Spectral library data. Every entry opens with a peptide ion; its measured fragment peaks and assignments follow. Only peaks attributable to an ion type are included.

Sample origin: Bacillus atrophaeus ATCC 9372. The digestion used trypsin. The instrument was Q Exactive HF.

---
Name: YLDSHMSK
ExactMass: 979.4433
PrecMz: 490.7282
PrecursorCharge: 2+
mz: [84.081, 86.097, 129.102, 136.075, 147.112, 249.159, 277.154, 340.123, 589.274, 704.303, 817.387]
intensity: [22, 28, 47, 100, 23, 51, 6, 16, 10, 33, 9]
annotation: ["imm. K-NH3", "imm. L/I", "y1-H2O", "imm. Y", "y1", "a2", "b2", "int(DSH)", "y5", "y6", "y7"]
Probability correct: 0.99

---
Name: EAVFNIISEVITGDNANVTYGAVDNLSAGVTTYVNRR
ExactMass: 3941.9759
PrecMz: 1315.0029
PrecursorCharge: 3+
mz: [282.144, 300.154, 361.186, 375.203, 455.248, 474.270, 533.290, 543.254, 544.241, 561.267, 568.812, 612.325, 646.349, 656.341, 657.331, 674.352, 725.896, 769.420, 770.415, 783.405, 787.430, 832.935, 896.967, 978.499, 985.488, 1003.509, 1029.024, 1029.525, 1102.572, 1135.574, 1136.073, 1171.094, 1228.124, 1228.622, 1285.625, 1356.150, 1364.657, 1412.704, 1421.197, 1450.776, 1462.215, 1470.729, 1526.747, 1535.255, 1569.757, 1578.763, 1626.800, 1635.301, 1691.838, 1748.862, 1822.395]
intensity: [7, 23, 13, 12, 8, 7, 10, 12, 21, 16, 7, 18, 8, 35, 34, 36, 16, 9, 14, 13, 11, 7, 12, 9, 7, 9, 13, 19, 9, 7, 11, 6, 39, 66, 11, 6, 64, 9, 73, 39, 6, 45, 11, 29, 7, 100, 15, 88, 14, 14, 12]
annotation: ["b3-H2O", "b3", "int(VFN)", "int(FNI)", "y7++", "int(VFNI)", "y9++", "b5-H2O", "b5-NH3", "b5", "y10++", "y11++", "a6", "b6-H2O", "b6-NH3", "b6", "y13++", "b7-H2O", "b7-NH3", "y14++", "b7", "y15++", "y17++", "y18++", "b9-H2O", "b9", "y19++", "y19++ 13C", "b10", "y21++", "y21++ 13C", "y22++", "y23++", "y23++ 13C", "y24++", "y26-NH3++", "y26++", "y27-NH3++", "y27++", "y13", "y28-NH3++", "y28++", "y29-NH3++", "y29++", "y30-H2O++", "y30++", "y31-NH3++", "y31++", "y32++", "y33++", "y34++"]
Probability correct: 0.99

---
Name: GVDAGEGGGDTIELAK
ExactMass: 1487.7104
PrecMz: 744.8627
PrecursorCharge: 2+
mz: [129.102, 147.112, 157.097, 159.075, 187.070, 200.140, 218.149, 244.093, 272.123, 301.114, 315.166, 325.153, 331.234, 343.159, 460.275, 511.214, 573.364, 674.409, 846.451, 903.472, 960.496, 1089.526, 1146.562]
intensity: [66, 14, 35, 12, 33, 14, 18, 33, 80, 15, 9, 9, 10, 10, 20, 10, 9, 14, 13, 33, 100, 25, 58]
annotation: ["a2", "y1", "b2", "int(DA-CO)", "int(DA)", "y2-H2O", "y2", "int(DAG)", "b3", "int(GEGG)", "a4", "b4-H2O", "y3", "b4", "y4", "b6-H2O", "y5", "y6", "y8", "y9", "y10", "y11", "y12"]
Probability correct: 0.99

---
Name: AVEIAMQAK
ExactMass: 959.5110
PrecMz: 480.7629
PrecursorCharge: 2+
mz: [72.081, 84.045, 84.081, 86.097, 101.071, 102.055, 129.102, 130.086, 143.118, 147.113, 171.112, 201.123, 218.149, 229.118, 296.159, 300.155, 314.169, 328.195, 329.182, 331.143, 346.209, 477.247, 548.286, 661.369, 772.401, 790.412]
intensity: [55, 9, 12, 30, 4, 26, 24, 6, 100, 16, 52, 8, 8, 10, 5, 19, 5, 7, 8, 7, 14, 16, 33, 17, 9, 26]
annotation: ["imm. V", "imm. E-H2O", "imm. K-NH3", "imm. L/I", "imm. Q", "imm. E", "y1-H2O", "y1-NH3", "a2", "y1", "b2", "y2-NH3", "y2", "int(VE)", "int(EIA-H2O)", "b3", "int(EIA)", "y3-H2O", "y3-NH3", "int(AMQ)", "y3", "y4", "y5", "y6", "y7-H2O", "y7"]
Probability correct: 0.99

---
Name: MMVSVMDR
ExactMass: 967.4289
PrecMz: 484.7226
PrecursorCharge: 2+
mz: [72.081, 104.053, 175.118, 235.093, 263.088, 520.253, 607.284, 706.352, 837.388]
intensity: [63, 83, 44, 89, 67, 18, 76, 100, 18]
annotation: ["imm. V", "imm. M", "y1", "a2", "b2", "y4", "y5", "y6", "y7"]
Probability correct: 0.99